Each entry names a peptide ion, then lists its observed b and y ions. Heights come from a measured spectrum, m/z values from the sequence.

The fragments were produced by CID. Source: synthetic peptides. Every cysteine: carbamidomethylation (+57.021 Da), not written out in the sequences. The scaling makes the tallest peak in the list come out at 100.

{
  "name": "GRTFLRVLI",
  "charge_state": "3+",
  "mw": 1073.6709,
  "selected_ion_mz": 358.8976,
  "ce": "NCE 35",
  "peakList": [
  {"moz": 132.10, "abundance": 7, "annotation": "y(1)"},
  {"moz": 158.09, "abundance": 1, "annotation": "b(3)^2+"},
  {"moz": 214.13, "abundance": 1, "annotation": "b(2)"},
  {"moz": 231.63, "abundance": 1, "annotation": "b(4)^2+"},
  {"moz": 245.19, "abundance": 1, "annotation": "y(2)"},
  {"moz": 288.17, "abundance": 4, "annotation": "b(5)^2+"},
  {"moz": 307.22, "abundance": 1, "annotation": "y(5)^2+"},
  {"moz": 315.18, "abundance": 8, "annotation": "b(3)"},
  {"moz": 344.25, "abundance": 2, "annotation": "y(3)"},
  {"moz": 366.22, "abundance": 2, "annotation": "b(6)^2+"},
  {"moz": 380.76, "abundance": 1, "annotation": "y(6)^2+"},
  {"moz": 415.75, "abundance": 7, "annotation": "b(7)^2+"},
  {"moz": 431.28, "abundance": 1, "annotation": "y(7)^2+"},
  {"moz": 462.25, "abundance": 1, "annotation": "b(4)"},
  {"moz": 472.30, "abundance": 100, "annotation": "b(8)^2+"},
  {"moz": 500.36, "abundance": 4, "annotation": "y(4)"},
  {"moz": 509.33, "abundance": 1, "annotation": "y(8)^2+"},
  {"moz": 575.33, "abundance": 1, "annotation": "b(5)"},
  {"moz": 613.44, "abundance": 1, "annotation": "y(5)"},
  {"moz": 760.51, "abundance": 1, "annotation": "y(6)"}
]
}

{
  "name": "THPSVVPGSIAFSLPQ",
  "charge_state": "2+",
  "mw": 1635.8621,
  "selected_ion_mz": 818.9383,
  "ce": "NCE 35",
  "peakList": [
  {"moz": 239.11, "abundance": 1, "annotation": "b(2)"},
  {"moz": 244.13, "abundance": 24, "annotation": "y(2)"},
  {"moz": 336.17, "abundance": 1, "annotation": "b(3)"},
  {"moz": 357.21, "abundance": 4, "annotation": "y(3)"},
  {"moz": 388.21, "abundance": 1, "annotation": "b(8)^2+"},
  {"moz": 423.20, "abundance": 1, "annotation": "b(4)"},
  {"moz": 444.25, "abundance": 3, "annotation": "y(4)"},
  {"moz": 488.27, "abundance": 1, "annotation": "b(10)^2+"},
  {"moz": 522.27, "abundance": 2, "annotation": "b(5)"},
  {"moz": 523.79, "abundance": 1, "annotation": "b(11)^2+"},
  {"moz": 591.31, "abundance": 5, "annotation": "y(5)"},
  {"moz": 597.32, "abundance": 1, "annotation": "b(12)^2+"},
  {"moz": 621.34, "abundance": 50, "annotation": "b(6)"},
  {"moz": 640.84, "abundance": 3, "annotation": "b(13)^2+"},
  {"moz": 662.35, "abundance": 4, "annotation": "y(6)"},
  {"moz": 697.38, "abundance": 10, "annotation": "b(14)^2+"},
  {"moz": 718.39, "abundance": 1, "annotation": "b(7)"},
  {"moz": 745.90, "abundance": 6, "annotation": "b(15)^2+"},
  {"moz": 768.41, "abundance": 1, "annotation": "y(15)^2+"},
  {"moz": 775.41, "abundance": 2, "annotation": "b(8)"},
  {"moz": 775.43, "abundance": 2, "annotation": "y(7)"},
  {"moz": 862.44, "abundance": 2, "annotation": "b(9)"},
  {"moz": 862.47, "abundance": 2, "annotation": "y(8)"},
  {"moz": 919.49, "abundance": 1, "annotation": "y(9)"},
  {"moz": 975.53, "abundance": 7, "annotation": "b(10)"},
  {"moz": 1016.54, "abundance": 58, "annotation": "y(10)"},
  {"moz": 1046.56, "abundance": 10, "annotation": "b(11)"},
  {"moz": 1115.61, "abundance": 5, "annotation": "y(11)"},
  {"moz": 1193.63, "abundance": 13, "annotation": "b(12)"},
  {"moz": 1214.68, "abundance": 1, "annotation": "y(12)"},
  {"moz": 1280.66, "abundance": 8, "annotation": "b(13)"},
  {"moz": 1393.75, "abundance": 100, "annotation": "b(14)"},
  {"moz": 1398.76, "abundance": 2, "annotation": "y(14)"},
  {"moz": 1490.80, "abundance": 1, "annotation": "b(15)"}
]
}

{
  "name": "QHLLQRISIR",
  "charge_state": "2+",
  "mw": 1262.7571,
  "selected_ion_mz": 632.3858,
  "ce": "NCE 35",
  "peakList": [
  {"moz": 266.12, "abundance": 12, "annotation": "b(2)"},
  {"moz": 288.20, "abundance": 12, "annotation": "y(2)"},
  {"moz": 375.24, "abundance": 29, "annotation": "y(3)"},
  {"moz": 379.21, "abundance": 26, "annotation": "b(3)"},
  {"moz": 443.29, "abundance": 15, "annotation": "y(7)^2+"},
  {"moz": 445.27, "abundance": 10, "annotation": "b(7)^2+"},
  {"moz": 488.32, "abundance": 31, "annotation": "y(4)"},
  {"moz": 492.29, "abundance": 16, "annotation": "b(4)"},
  {"moz": 499.83, "abundance": 26, "annotation": "y(8)^2+"},
  {"moz": 568.36, "abundance": 62, "annotation": "y(9)^2+"},
  {"moz": 620.35, "abundance": 35, "annotation": "b(5)"},
  {"moz": 644.42, "abundance": 10, "annotation": "y(5)"},
  {"moz": 772.48, "abundance": 20, "annotation": "y(6)"},
  {"moz": 776.45, "abundance": 18, "annotation": "b(6)"},
  {"moz": 885.56, "abundance": 18, "annotation": "y(7)"},
  {"moz": 889.54, "abundance": 20, "annotation": "b(7)"},
  {"moz": 976.57, "abundance": 11, "annotation": "b(8)"},
  {"moz": 998.65, "abundance": 17, "annotation": "y(8)"},
  {"moz": 1089.65, "abundance": 100, "annotation": "b(9)"},
  {"moz": 1135.71, "abundance": 6, "annotation": "y(9)"}
]
}

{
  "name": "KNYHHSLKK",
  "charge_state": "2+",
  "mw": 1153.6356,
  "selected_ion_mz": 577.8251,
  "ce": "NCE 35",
  "peakList": [
  {"moz": 243.15, "abundance": 2, "annotation": "b(2)"},
  {"moz": 272.14, "abundance": 8, "annotation": "b(4)^2+"},
  {"moz": 275.21, "abundance": 5, "annotation": "y(2)"},
  {"moz": 375.22, "abundance": 4, "annotation": "y(6)^2+"},
  {"moz": 384.18, "abundance": 5, "annotation": "b(6)^2+"},
  {"moz": 388.29, "abundance": 3, "annotation": "y(3)"},
  {"moz": 406.21, "abundance": 4, "annotation": "b(3)"},
  {"moz": 440.72, "abundance": 5, "annotation": "b(7)^2+"},
  {"moz": 475.32, "abundance": 7, "annotation": "y(4)"},
  {"moz": 504.77, "abundance": 50, "annotation": "b(8)^2+"},
  {"moz": 513.78, "abundance": 100, "annotation": "y(8)^2+"},
  {"moz": 543.27, "abundance": 25, "annotation": "b(4)"},
  {"moz": 612.38, "abundance": 12, "annotation": "y(5)"},
  {"moz": 680.33, "abundance": 18, "annotation": "b(5)"},
  {"moz": 749.44, "abundance": 16, "annotation": "y(6)"},
  {"moz": 767.36, "abundance": 4, "annotation": "b(6)"},
  {"moz": 880.44, "abundance": 19, "annotation": "b(7)"},
  {"moz": 912.51, "abundance": 15, "annotation": "y(7)"},
  {"moz": 1008.54, "abundance": 13, "annotation": "b(8)"},
  {"moz": 1026.55, "abundance": 22, "annotation": "y(8)"}
]
}

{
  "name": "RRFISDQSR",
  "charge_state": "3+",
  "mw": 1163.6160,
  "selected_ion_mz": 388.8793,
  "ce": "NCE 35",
  "peakList": [
  {"moz": 131.58, "abundance": 1, "annotation": "y(2)^2+"},
  {"moz": 157.11, "abundance": 20, "annotation": "b(2)^2+"},
  {"moz": 175.12, "abundance": 100, "annotation": "y(1)"},
  {"moz": 230.64, "abundance": 11, "annotation": "b(3)^2+"},
  {"moz": 253.12, "abundance": 4, "annotation": "y(4)^2+"},
  {"moz": 262.15, "abundance": 25, "annotation": "y(2)"},
  {"moz": 287.18, "abundance": 10, "annotation": "b(4)^2+"},
  {"moz": 296.64, "abundance": 17, "annotation": "y(5)^2+"},
  {"moz": 313.21, "abundance": 16, "annotation": "b(2)"},
  {"moz": 330.70, "abundance": 29, "annotation": "b(5)^2+"},
  {"moz": 353.18, "abundance": 60, "annotation": "y(6)^2+"},
  {"moz": 452.24, "abundance": 44, "annotation": "b(7)^2+"},
  {"moz": 460.28, "abundance": 8, "annotation": "b(3)"},
  {"moz": 495.76, "abundance": 32, "annotation": "b(8)^2+"},
  {"moz": 504.76, "abundance": 41, "annotation": "y(8)^2+"},
  {"moz": 505.24, "abundance": 54, "annotation": "y(4)"},
  {"moz": 573.36, "abundance": 2, "annotation": "b(4)"},
  {"moz": 592.27, "abundance": 54, "annotation": "y(5)"},
  {"moz": 660.39, "abundance": 2, "annotation": "b(5)"},
  {"moz": 705.35, "abundance": 7, "annotation": "y(6)"},
  {"moz": 775.42, "abundance": 1, "annotation": "b(6)"},
  {"moz": 852.42, "abundance": 8, "annotation": "y(7)"},
  {"moz": 903.48, "abundance": 1, "annotation": "b(7)"},
  {"moz": 990.51, "abundance": 1, "annotation": "b(8)"}
]
}

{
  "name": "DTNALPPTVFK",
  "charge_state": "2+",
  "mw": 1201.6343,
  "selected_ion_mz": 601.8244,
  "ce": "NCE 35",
  "peakList": [
  {"moz": 217.08, "abundance": 1, "annotation": "b(2)"},
  {"moz": 294.18, "abundance": 2, "annotation": "y(2)"},
  {"moz": 296.18, "abundance": 1, "annotation": "y(5)^2+"},
  {"moz": 331.12, "abundance": 3, "annotation": "b(3)"},
  {"moz": 393.25, "abundance": 1, "annotation": "y(3)"},
  {"moz": 401.25, "abundance": 1, "annotation": "y(7)^2+"},
  {"moz": 402.16, "abundance": 18, "annotation": "b(4)"},
  {"moz": 493.79, "abundance": 4, "annotation": "y(9)^2+"},
  {"moz": 494.30, "abundance": 2, "annotation": "y(4)"},
  {"moz": 515.25, "abundance": 51, "annotation": "b(5)"},
  {"moz": 544.31, "abundance": 2, "annotation": "y(10)^2+"},
  {"moz": 591.35, "abundance": 2, "annotation": "y(5)"},
  {"moz": 612.30, "abundance": 1, "annotation": "b(6)"},
  {"moz": 688.40, "abundance": 100, "annotation": "y(6)"},
  {"moz": 709.35, "abundance": 1, "annotation": "b(7)"},
  {"moz": 801.49, "abundance": 22, "annotation": "y(7)"},
  {"moz": 810.40, "abundance": 1, "annotation": "b(8)"},
  {"moz": 872.52, "abundance": 4, "annotation": "y(8)"},
  {"moz": 909.47, "abundance": 3, "annotation": "b(9)"},
  {"moz": 986.57, "abundance": 1, "annotation": "y(9)"},
  {"moz": 1056.54, "abundance": 1, "annotation": "b(10)"},
  {"moz": 1087.61, "abundance": 1, "annotation": "y(10)"}
]
}

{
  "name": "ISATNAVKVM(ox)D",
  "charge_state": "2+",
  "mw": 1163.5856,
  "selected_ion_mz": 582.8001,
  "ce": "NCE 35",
  "peakList": [
  {"moz": 201.12, "abundance": 7, "annotation": "b(2)"},
  {"moz": 272.16, "abundance": 2, "annotation": "b(3)"},
  {"moz": 281.08, "abundance": 22, "annotation": "y(2)"},
  {"moz": 304.16, "abundance": 1, "annotation": "y(5)^2+"},
  {"moz": 373.21, "abundance": 8, "annotation": "b(4)"},
  {"moz": 380.15, "abundance": 22, "annotation": "y(3)"},
  {"moz": 393.23, "abundance": 1, "annotation": "b(8)^2+"},
  {"moz": 396.70, "abundance": 3, "annotation": "y(7)^2+"},
  {"moz": 442.76, "abundance": 6, "annotation": "b(9)^2+"},
  {"moz": 447.22, "abundance": 5, "annotation": "y(8)^2+"},
  {"moz": 482.74, "abundance": 14, "annotation": "y(9)^2+"},
  {"moz": 487.25, "abundance": 10, "annotation": "b(5)"},
  {"moz": 508.24, "abundance": 100, "annotation": "y(4)"},
  {"moz": 516.28, "abundance": 53, "annotation": "b(10)^2+"},
  {"moz": 526.26, "abundance": 15, "annotation": "y(10)^2+"},
  {"moz": 558.29, "abundance": 18, "annotation": "b(6)"},
  {"moz": 607.31, "abundance": 82, "annotation": "y(5)"},
  {"moz": 657.36, "abundance": 27, "annotation": "b(7)"},
  {"moz": 678.35, "abundance": 40, "annotation": "y(6)"},
  {"moz": 785.45, "abundance": 10, "annotation": "b(8)"},
  {"moz": 792.39, "abundance": 44, "annotation": "y(7)"},
  {"moz": 884.52, "abundance": 36, "annotation": "b(9)"},
  {"moz": 893.44, "abundance": 26, "annotation": "y(8)"},
  {"moz": 964.48, "abundance": 27, "annotation": "y(9)"},
  {"moz": 1031.56, "abundance": 1, "annotation": "b(10)"},
  {"moz": 1051.51, "abundance": 8, "annotation": "y(10)"}
]
}

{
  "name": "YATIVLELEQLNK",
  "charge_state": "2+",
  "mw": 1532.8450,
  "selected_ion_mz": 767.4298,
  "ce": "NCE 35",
  "peakList": [
  {"moz": 235.11, "abundance": 4, "annotation": "b(2)"},
  {"moz": 261.16, "abundance": 27, "annotation": "y(2)"},
  {"moz": 336.16, "abundance": 8, "annotation": "b(3)"},
  {"moz": 374.24, "abundance": 27, "annotation": "y(3)"},
  {"moz": 437.24, "abundance": 1, "annotation": "y(7)^2+"},
  {"moz": 449.24, "abundance": 10, "annotation": "b(4)"},
  {"moz": 493.78, "abundance": 1, "annotation": "y(8)^2+"},
  {"moz": 502.30, "abundance": 62, "annotation": "y(4)"},
  {"moz": 543.31, "abundance": 1, "annotation": "y(9)^2+"},
  {"moz": 548.31, "abundance": 25, "annotation": "b(5)"},
  {"moz": 631.34, "abundance": 70, "annotation": "y(5)"},
  {"moz": 650.38, "abundance": 8, "annotation": "y(11)^2+"},
  {"moz": 661.39, "abundance": 25, "annotation": "b(6)"},
  {"moz": 744.43, "abundance": 52, "annotation": "y(6)"},
  {"moz": 790.43, "abundance": 24, "annotation": "b(7)"},
  {"moz": 873.47, "abundance": 73, "annotation": "y(7)"},
  {"moz": 903.52, "abundance": 35, "annotation": "b(8)"},
  {"moz": 986.55, "abundance": 100, "annotation": "y(8)"},
  {"moz": 1032.56, "abundance": 40, "annotation": "b(9)"},
  {"moz": 1085.62, "abundance": 61, "annotation": "y(9)"},
  {"moz": 1160.62, "abundance": 33, "annotation": "b(10)"},
  {"moz": 1198.70, "abundance": 9, "annotation": "y(10)"},
  {"moz": 1273.70, "abundance": 53, "annotation": "b(11)"},
  {"moz": 1299.75, "abundance": 11, "annotation": "y(11)"},
  {"moz": 1370.79, "abundance": 6, "annotation": "y(12)"},
  {"moz": 1387.75, "abundance": 27, "annotation": "b(12)"}
]
}

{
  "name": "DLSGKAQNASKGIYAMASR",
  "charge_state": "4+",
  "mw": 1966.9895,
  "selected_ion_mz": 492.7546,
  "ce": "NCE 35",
  "peakList": [
  {"moz": 167.10, "abundance": 2, "annotation": "y(3)^2+"},
  {"moz": 175.12, "abundance": 6, "annotation": "y(1)"},
  {"moz": 229.12, "abundance": 100, "annotation": "b(2)"},
  {"moz": 232.62, "abundance": 16, "annotation": "y(4)^2+"},
  {"moz": 251.14, "abundance": 2, "annotation": "b(5)^2+"},
  {"moz": 262.15, "abundance": 14, "annotation": "y(2)"},
  {"moz": 268.14, "abundance": 11, "annotation": "y(5)^2+"},
  {"moz": 316.15, "abundance": 14, "annotation": "b(3)"},
  {"moz": 333.19, "abundance": 70, "annotation": "y(3)"},
  {"moz": 349.67, "abundance": 7, "annotation": "y(6)^2+"},
  {"moz": 350.68, "abundance": 6, "annotation": "b(7)^2+"},
  {"moz": 367.53, "abundance": 2, "annotation": "b(11)^3+"},
  {"moz": 373.17, "abundance": 3, "annotation": "b(4)"},
  {"moz": 385.54, "abundance": 5, "annotation": "y(11)^3+"},
  {"moz": 386.54, "abundance": 2, "annotation": "b(12)^3+"},
  {"moz": 406.21, "abundance": 7, "annotation": "y(7)^2+"},
  {"moz": 407.71, "abundance": 5, "annotation": "b(8)^2+"},
  {"moz": 423.55, "abundance": 7, "annotation": "y(12)^3+"},
  {"moz": 424.23, "abundance": 6, "annotation": "b(13)^3+"},
  {"moz": 434.72, "abundance": 14, "annotation": "y(8)^2+"},
  {"moz": 443.22, "abundance": 12, "annotation": "b(9)^2+"},
  {"moz": 464.23, "abundance": 99, "annotation": "y(4)"},
  {"moz": 466.24, "abundance": 18, "annotation": "y(13)^3+"},
  {"moz": 478.58, "abundance": 31, "annotation": "b(14)^3+"},
  {"moz": 498.77, "abundance": 2, "annotation": "y(9)^2+"},
  {"moz": 501.27, "abundance": 4, "annotation": "b(5)"},
  {"moz": 532.62, "abundance": 13, "annotation": "y(15)^3+"},
  {"moz": 535.27, "abundance": 31, "annotation": "y(5)"},
  {"moz": 542.28, "abundance": 45, "annotation": "y(10)^2+"},
  {"moz": 545.94, "abundance": 33, "annotation": "b(16)^3+"},
  {"moz": 550.79, "abundance": 6, "annotation": "b(11)^2+"},
  {"moz": 569.62, "abundance": 19, "annotation": "b(17)^3+"},
  {"moz": 572.30, "abundance": 12, "annotation": "b(6)"},
  {"moz": 577.80, "abundance": 8, "annotation": "y(11)^2+"},
  {"moz": 598.63, "abundance": 7, "annotation": "b(18)^3+"},
  {"moz": 634.82, "abundance": 15, "annotation": "y(12)^2+"},
  {"moz": 635.84, "abundance": 25, "annotation": "b(13)^2+"},
  {"moz": 698.33, "abundance": 10, "annotation": "y(6)"},
  {"moz": 700.36, "abundance": 9, "annotation": "b(7)"},
  {"moz": 717.37, "abundance": 11, "annotation": "b(14)^2+"},
  {"moz": 734.37, "abundance": 11, "annotation": "y(14)^2+"},
  {"moz": 752.89, "abundance": 56, "annotation": "b(15)^2+"},
  {"moz": 798.42, "abundance": 2, "annotation": "y(15)^2+"},
  {"moz": 811.41, "abundance": 3, "annotation": "y(7)"},
  {"moz": 814.41, "abundance": 1, "annotation": "b(8)"},
  {"moz": 818.41, "abundance": 8, "annotation": "b(16)^2+"},
  {"moz": 868.43, "abundance": 3, "annotation": "y(8)"},
  {"moz": 870.45, "abundance": 1, "annotation": "y(17)^2+"},
  {"moz": 885.44, "abundance": 1, "annotation": "b(9)"},
  {"moz": 897.45, "abundance": 1, "annotation": "b(18)^2+"},
  {"moz": 926.99, "abundance": 1, "annotation": "y(18)^2+"},
  {"moz": 972.47, "abundance": 1, "annotation": "b(10)"},
  {"moz": 1157.59, "abundance": 1, "annotation": "b(12)"},
  {"moz": 1396.70, "abundance": 1, "annotation": "y(13)"}
]
}

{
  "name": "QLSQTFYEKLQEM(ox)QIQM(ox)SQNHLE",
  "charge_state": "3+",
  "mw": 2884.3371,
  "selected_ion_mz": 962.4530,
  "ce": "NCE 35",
  "peakList": [
  {"moz": 329.18, "abundance": 2, "annotation": "b(3)"},
  {"moz": 364.17, "abundance": 1, "annotation": "y(6)^2+"},
  {"moz": 398.20, "abundance": 5, "annotation": "y(3)"},
  {"moz": 457.24, "abundance": 3, "annotation": "b(4)"},
  {"moz": 501.72, "abundance": 11, "annotation": "y(8)^2+"},
  {"moz": 512.25, "abundance": 16, "annotation": "y(4)"},
  {"moz": 558.26, "abundance": 8, "annotation": "y(9)^2+"},
  {"moz": 558.29, "abundance": 8, "annotation": "b(5)"},
  {"moz": 563.28, "abundance": 1, "annotation": "b(9)^2+"},
  {"moz": 622.29, "abundance": 4, "annotation": "y(10)^2+"},
  {"moz": 640.30, "abundance": 10, "annotation": "y(5)"},
  {"moz": 695.81, "abundance": 20, "annotation": "y(11)^2+"},
  {"moz": 705.36, "abundance": 6, "annotation": "b(6)"},
  {"moz": 727.34, "abundance": 44, "annotation": "y(6)"},
  {"moz": 748.38, "abundance": 3, "annotation": "b(12)^2+"},
  {"moz": 760.33, "abundance": 9, "annotation": "y(12)^2+"},
  {"moz": 821.89, "abundance": 10, "annotation": "b(13)^2+"},
  {"moz": 824.36, "abundance": 18, "annotation": "y(13)^2+"},
  {"moz": 868.42, "abundance": 14, "annotation": "b(7)"},
  {"moz": 874.37, "abundance": 44, "annotation": "y(7)"},
  {"moz": 880.90, "abundance": 15, "annotation": "y(14)^2+"},
  {"moz": 885.92, "abundance": 7, "annotation": "b(14)^2+"},
  {"moz": 942.46, "abundance": 21, "annotation": "b(15)^2+"},
  {"moz": 944.95, "abundance": 100, "annotation": "y(15)^2+"},
  {"moz": 997.46, "abundance": 14, "annotation": "b(8)"},
  {"moz": 1002.43, "abundance": 51, "annotation": "y(8)"},
  {"moz": 1006.49, "abundance": 10, "annotation": "b(16)^2+"},
  {"moz": 1009.47, "abundance": 21, "annotation": "y(16)^2+"},
  {"moz": 1115.52, "abundance": 27, "annotation": "y(9)"},
  {"moz": 1125.56, "abundance": 6, "annotation": "b(9)"},
  {"moz": 1187.56, "abundance": 6, "annotation": "b(19)^2+"},
  {"moz": 1238.64, "abundance": 5, "annotation": "b(10)"},
  {"moz": 1243.57, "abundance": 11, "annotation": "y(10)"},
  {"moz": 1244.58, "abundance": 8, "annotation": "b(20)^2+"},
  {"moz": 1279.09, "abundance": 15, "annotation": "y(20)^2+"},
  {"moz": 1313.11, "abundance": 2, "annotation": "b(21)^2+"},
  {"moz": 1366.70, "abundance": 6, "annotation": "b(11)"},
  {"moz": 1369.65, "abundance": 3, "annotation": "b(22)^2+"},
  {"moz": 1379.15, "abundance": 4, "annotation": "y(22)^2+"},
  {"moz": 1390.61, "abundance": 8, "annotation": "y(11)"},
  {"moz": 1495.74, "abundance": 3, "annotation": "b(12)"},
  {"moz": 1519.65, "abundance": 5, "annotation": "y(12)"},
  {"moz": 1647.71, "abundance": 1, "annotation": "y(13)"},
  {"moz": 1770.84, "abundance": 1, "annotation": "b(14)"},
  {"moz": 1883.92, "abundance": 1, "annotation": "b(15)"}
]
}

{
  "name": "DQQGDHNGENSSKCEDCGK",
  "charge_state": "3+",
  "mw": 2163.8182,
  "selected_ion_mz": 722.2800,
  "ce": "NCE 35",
  "peakList": [
  {"moz": 204.13, "abundance": 1, "annotation": "y(2)"},
  {"moz": 240.10, "abundance": 3, "annotation": "y(4)^2+"},
  {"moz": 244.09, "abundance": 23, "annotation": "b(2)"},
  {"moz": 364.16, "abundance": 100, "annotation": "y(3)"},
  {"moz": 372.15, "abundance": 10, "annotation": "b(3)"},
  {"moz": 384.64, "abundance": 1, "annotation": "y(6)^2+"},
  {"moz": 398.15, "abundance": 1, "annotation": "b(7)^2+"},
  {"moz": 429.17, "abundance": 4, "annotation": "b(4)"},
  {"moz": 448.68, "abundance": 9, "annotation": "y(7)^2+"},
  {"moz": 479.19, "abundance": 21, "annotation": "y(4)"},
  {"moz": 491.19, "abundance": 1, "annotation": "b(9)^2+"},
  {"moz": 492.20, "abundance": 11, "annotation": "y(8)^2+"},
  {"moz": 535.72, "abundance": 26, "annotation": "y(9)^2+"},
  {"moz": 544.20, "abundance": 12, "annotation": "b(5)"},
  {"moz": 592.74, "abundance": 70, "annotation": "y(10)^2+"},
  {"moz": 608.23, "abundance": 18, "annotation": "y(5)"},
  {"moz": 657.26, "abundance": 2, "annotation": "y(11)^2+"},
  {"moz": 681.26, "abundance": 30, "annotation": "b(6)"},
  {"moz": 685.77, "abundance": 98, "annotation": "y(12)^2+"},
  {"moz": 699.29, "abundance": 18, "annotation": "b(13)^2+"},
  {"moz": 768.27, "abundance": 96, "annotation": "y(6)"},
  {"moz": 779.30, "abundance": 15, "annotation": "b(14)^2+"},
  {"moz": 795.30, "abundance": 1, "annotation": "b(7)"},
  {"moz": 843.82, "abundance": 2, "annotation": "b(15)^2+"},
  {"moz": 852.32, "abundance": 7, "annotation": "b(8)"},
  {"moz": 868.83, "abundance": 1, "annotation": "y(15)^2+"},
  {"moz": 896.36, "abundance": 25, "annotation": "y(7)"},
  {"moz": 961.37, "abundance": 6, "annotation": "y(17)^2+"},
  {"moz": 981.35, "abundance": 9, "annotation": "b(17)^2+"},
  {"moz": 981.37, "abundance": 9, "annotation": "b(9)"},
  {"moz": 983.39, "abundance": 28, "annotation": "y(8)"},
  {"moz": 1009.86, "abundance": 3, "annotation": "b(18)^2+"},
  {"moz": 1025.40, "abundance": 1, "annotation": "y(18)^2+"},
  {"moz": 1070.42, "abundance": 6, "annotation": "y(9)"},
  {"moz": 1095.41, "abundance": 1, "annotation": "b(10)"},
  {"moz": 1182.44, "abundance": 1, "annotation": "b(11)"},
  {"moz": 1184.47, "abundance": 6, "annotation": "y(10)"},
  {"moz": 1370.53, "abundance": 14, "annotation": "y(12)"}
]
}

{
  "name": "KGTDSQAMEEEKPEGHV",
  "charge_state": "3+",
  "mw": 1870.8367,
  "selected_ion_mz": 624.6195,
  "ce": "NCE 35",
  "peakList": [
  {"moz": 186.12, "abundance": 2, "annotation": "b(2)"},
  {"moz": 221.11, "abundance": 2, "annotation": "y(4)^2+"},
  {"moz": 245.12, "abundance": 5, "annotation": "b(5)^2+"},
  {"moz": 255.15, "abundance": 7, "annotation": "y(2)"},
  {"moz": 287.17, "abundance": 7, "annotation": "b(3)"},
  {"moz": 309.15, "abundance": 2, "annotation": "b(6)^2+"},
  {"moz": 312.17, "abundance": 17, "annotation": "y(3)"},
  {"moz": 333.68, "abundance": 8, "annotation": "y(6)^2+"},
  {"moz": 344.67, "abundance": 6, "annotation": "b(7)^2+"},
  {"moz": 398.20, "abundance": 9, "annotation": "y(7)^2+"},
  {"moz": 402.20, "abundance": 16, "annotation": "b(4)"},
  {"moz": 410.19, "abundance": 3, "annotation": "b(8)^2+"},
  {"moz": 441.21, "abundance": 7, "annotation": "y(4)"},
  {"moz": 462.72, "abundance": 11, "annotation": "y(8)^2+"},
  {"moz": 474.71, "abundance": 11, "annotation": "b(9)^2+"},
  {"moz": 489.23, "abundance": 16, "annotation": "b(5)"},
  {"moz": 527.25, "abundance": 19, "annotation": "y(9)^2+"},
  {"moz": 538.26, "abundance": 82, "annotation": "y(5)"},
  {"moz": 539.23, "abundance": 47, "annotation": "b(10)^2+"},
  {"moz": 592.77, "abundance": 88, "annotation": "y(10)^2+"},
  {"moz": 603.75, "abundance": 39, "annotation": "b(11)^2+"},
  {"moz": 628.28, "abundance": 2, "annotation": "y(11)^2+"},
  {"moz": 666.36, "abundance": 20, "annotation": "y(6)"},
  {"moz": 688.33, "abundance": 37, "annotation": "b(7)"},
  {"moz": 692.31, "abundance": 10, "annotation": "y(12)^2+"},
  {"moz": 716.32, "abundance": 12, "annotation": "b(13)^2+"},
  {"moz": 735.83, "abundance": 34, "annotation": "y(13)^2+"},
  {"moz": 780.85, "abundance": 27, "annotation": "b(14)^2+"},
  {"moz": 793.34, "abundance": 14, "annotation": "y(14)^2+"},
  {"moz": 795.40, "abundance": 20, "annotation": "y(7)"},
  {"moz": 809.36, "abundance": 38, "annotation": "b(15)^2+"},
  {"moz": 819.37, "abundance": 35, "annotation": "b(8)"},
  {"moz": 843.87, "abundance": 17, "annotation": "y(15)^2+"},
  {"moz": 872.38, "abundance": 100, "annotation": "y(16)^2+"},
  {"moz": 877.89, "abundance": 43, "annotation": "b(16)^2+"},
  {"moz": 924.44, "abundance": 16, "annotation": "y(8)"},
  {"moz": 948.41, "abundance": 22, "annotation": "b(9)"},
  {"moz": 1053.48, "abundance": 14, "annotation": "y(9)"},
  {"moz": 1077.45, "abundance": 21, "annotation": "b(10)"},
  {"moz": 1184.53, "abundance": 4, "annotation": "y(10)"},
  {"moz": 1206.49, "abundance": 23, "annotation": "b(11)"},
  {"moz": 1255.56, "abundance": 3, "annotation": "y(11)"},
  {"moz": 1334.59, "abundance": 1, "annotation": "b(12)"},
  {"moz": 1383.62, "abundance": 1, "annotation": "y(12)"}
]
}